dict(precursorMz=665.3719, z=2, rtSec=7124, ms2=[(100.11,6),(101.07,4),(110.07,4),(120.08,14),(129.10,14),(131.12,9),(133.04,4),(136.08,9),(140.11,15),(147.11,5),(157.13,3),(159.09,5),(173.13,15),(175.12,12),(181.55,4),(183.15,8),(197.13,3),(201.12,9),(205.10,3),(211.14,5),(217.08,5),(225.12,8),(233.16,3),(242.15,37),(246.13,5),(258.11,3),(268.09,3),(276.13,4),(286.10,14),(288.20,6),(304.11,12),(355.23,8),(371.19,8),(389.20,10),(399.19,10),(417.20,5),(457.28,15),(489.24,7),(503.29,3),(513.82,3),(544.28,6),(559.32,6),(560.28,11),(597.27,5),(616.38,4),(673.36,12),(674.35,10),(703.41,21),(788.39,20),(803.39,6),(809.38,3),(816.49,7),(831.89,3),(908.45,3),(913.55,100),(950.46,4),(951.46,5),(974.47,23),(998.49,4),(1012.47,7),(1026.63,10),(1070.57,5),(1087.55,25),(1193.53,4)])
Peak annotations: [(101.07, "immonium Q"), (175.12, "y1"), (286.10, "b3-H2O"), (288.20, "y2"), (304.11, "b3"), (389.20, "a4"), (399.19, "b4-H2O"), (417.20, "b4"), (457.28, "y8²⁺"), (503.29, "y4"), (513.82, "y9²⁺"), (616.38, "y5"), (703.41, "y6"), (816.49, "y7"), (913.55, "y8"), (1026.63, "y9")]
Putative peptide: SN(deam)TLPISLQSIR, high
Modifications: deamidation on N2; Chemical formula: C57H100N16O20; Monoisotopic mass: 1328.7300 Da; Precursor mass error: -0.6 ppm; Matched intensity: 38%; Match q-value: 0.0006; Neutral mass: 1328.729 Da; Order not fixed by the main ion series: S1-T3, Q9-S10

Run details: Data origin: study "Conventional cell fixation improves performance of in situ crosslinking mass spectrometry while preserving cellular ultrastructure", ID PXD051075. The study covers Escherichia coli and Homo sapiens. Sample conditions: strain: A549; material: cells; treatment: 4% formaldehyde fixation; dose: 1 mM labeling reagent; time: 30 min labeling; medium: Ham's F-12K with 10% FBS. Protein digestion was performed with trypsin. Fragmentation by HCD; spectra measured on Orbitrap Eclipse.